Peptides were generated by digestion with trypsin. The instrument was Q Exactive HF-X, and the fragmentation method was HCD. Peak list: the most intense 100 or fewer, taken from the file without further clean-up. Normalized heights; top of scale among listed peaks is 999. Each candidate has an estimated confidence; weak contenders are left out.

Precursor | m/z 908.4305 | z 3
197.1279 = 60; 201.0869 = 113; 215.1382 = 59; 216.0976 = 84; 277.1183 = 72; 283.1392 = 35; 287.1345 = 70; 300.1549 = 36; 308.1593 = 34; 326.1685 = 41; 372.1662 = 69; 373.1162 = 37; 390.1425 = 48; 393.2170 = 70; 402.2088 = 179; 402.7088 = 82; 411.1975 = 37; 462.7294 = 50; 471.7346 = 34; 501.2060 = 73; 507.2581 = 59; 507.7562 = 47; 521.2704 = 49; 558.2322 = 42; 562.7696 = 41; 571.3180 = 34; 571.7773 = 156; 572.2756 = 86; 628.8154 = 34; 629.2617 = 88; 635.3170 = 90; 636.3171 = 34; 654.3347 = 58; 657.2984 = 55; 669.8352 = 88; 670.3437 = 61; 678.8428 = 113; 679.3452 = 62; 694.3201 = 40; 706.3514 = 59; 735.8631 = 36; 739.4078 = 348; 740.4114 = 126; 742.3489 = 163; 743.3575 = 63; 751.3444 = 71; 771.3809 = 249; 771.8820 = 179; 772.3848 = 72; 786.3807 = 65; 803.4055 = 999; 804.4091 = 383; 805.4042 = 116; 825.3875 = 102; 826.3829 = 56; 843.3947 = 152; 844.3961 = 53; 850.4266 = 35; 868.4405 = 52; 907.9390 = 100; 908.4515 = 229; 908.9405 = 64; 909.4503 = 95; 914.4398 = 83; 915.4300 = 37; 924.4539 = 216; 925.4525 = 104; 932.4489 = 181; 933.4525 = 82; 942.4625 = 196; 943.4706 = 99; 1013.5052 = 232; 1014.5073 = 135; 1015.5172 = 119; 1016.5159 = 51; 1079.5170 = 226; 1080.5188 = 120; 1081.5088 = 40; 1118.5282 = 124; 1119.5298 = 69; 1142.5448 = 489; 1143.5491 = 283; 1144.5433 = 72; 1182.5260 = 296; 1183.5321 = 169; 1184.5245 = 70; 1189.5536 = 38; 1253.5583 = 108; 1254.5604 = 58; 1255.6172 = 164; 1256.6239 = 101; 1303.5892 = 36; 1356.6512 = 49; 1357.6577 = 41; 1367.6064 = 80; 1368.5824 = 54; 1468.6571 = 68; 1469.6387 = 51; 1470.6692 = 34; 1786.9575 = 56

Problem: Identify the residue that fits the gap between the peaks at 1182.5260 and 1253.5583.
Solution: The spacing comes out at 71.0323. That corresponds to alanine (A), residue mass 71.0371.

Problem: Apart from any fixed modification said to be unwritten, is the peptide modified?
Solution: Yes, oxidation on M22.

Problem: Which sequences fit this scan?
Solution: AYHEQLTVAEITNACFEPANQM[Oxidation]VK - 99%

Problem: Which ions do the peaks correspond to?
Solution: y(3) 393.2170, y(4) 521.2704, y(5) 635.3170, y(6) 706.3514, y(7) 803.4055, y(7)++ 402.2088, y(8) 932.4489, y(9) 1079.5170, y(10) 1182.5260, y(11) 1253.5583, y(12) 1367.6064, y(13) 1468.6571, b(3) 372.1662, b(4) 501.2060, b(5) 629.2617, b(6) 742.3489, b(7) 843.3947, b(8) 942.4625, b(8)++ 471.7346, b(9) 1013.5052, b(9)++ 507.2581, b(10) 1142.5448, b(10)++ 571.7773, b(11) 1255.6172, b(12)++ 678.8428, b(13)++ 735.8631, b(14)++ 771.3809, y(5)-CH4SO 571.3180, y(7)-CH4SO 739.4078, y(7)-NH3 786.3807, y(8)-H2O 914.4398, y(8)-NH3 915.4300, y(9)-CH4SO 1015.5172, y(10)-CH4SO 1118.5282, b(7)-H2O 825.3875, b(8)-H2O 924.4539, b(8)-H2O++ 462.7294, b(10)-H2O++ 562.7696, b(12)-H2O++ 669.8352, LT-H2O internal 197.1279, AE internal 201.0869, LT internal 215.1382, TN internal 216.0976, FE internal 277.1183, PAN internal 283.1392, TNA internal 287.1345, VAE internal 300.1549, NQM[Oxidation] internal 390.1425, PANQ internal 411.1975, YHEQ internal 558.2322, PANQM[Oxidation]V internal 657.2984, y(7)++ iso1 402.7088, b(9)++ iso1 507.7562, b(10)++ iso1 572.2756, y(5) iso1 636.3171, b(12)++ iso1 679.3452, y(7)-CH4SO iso1 740.4114, b(6) iso1 743.3575, b(14)++ iso1 771.8820, b(14)++ iso2 772.3848, y(7) iso1 804.4091, b(7) iso1 844.3961, b(8)-H2O iso1 925.4525, y(8) iso1 933.4525, b(8) iso1 943.4706, b(9) iso1 1014.5073, y(9)-CH4SO iso1 1016.5159, y(9) iso1 1080.5188, y(10)-CH4SO iso1 1119.5298, b(10) iso1 1143.5491, b(10) iso2 1144.5433, y(10) iso1 1183.5321, y(11) iso1 1254.5604, b(11) iso1 1256.6239

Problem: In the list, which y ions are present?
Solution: y3, y4, y5, y6, y7, y8, y9, y10, y11, y12 and y13.

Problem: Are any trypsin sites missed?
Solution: No.

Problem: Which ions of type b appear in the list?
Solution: b3, b4, b5, b6, b7, b8, b9, b10, b11, b12, b13 and b14.

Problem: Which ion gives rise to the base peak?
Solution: The signal at m/z 803.4055 corresponds to y(7), namely the last 7 residues (PANQMVK), charge 1+.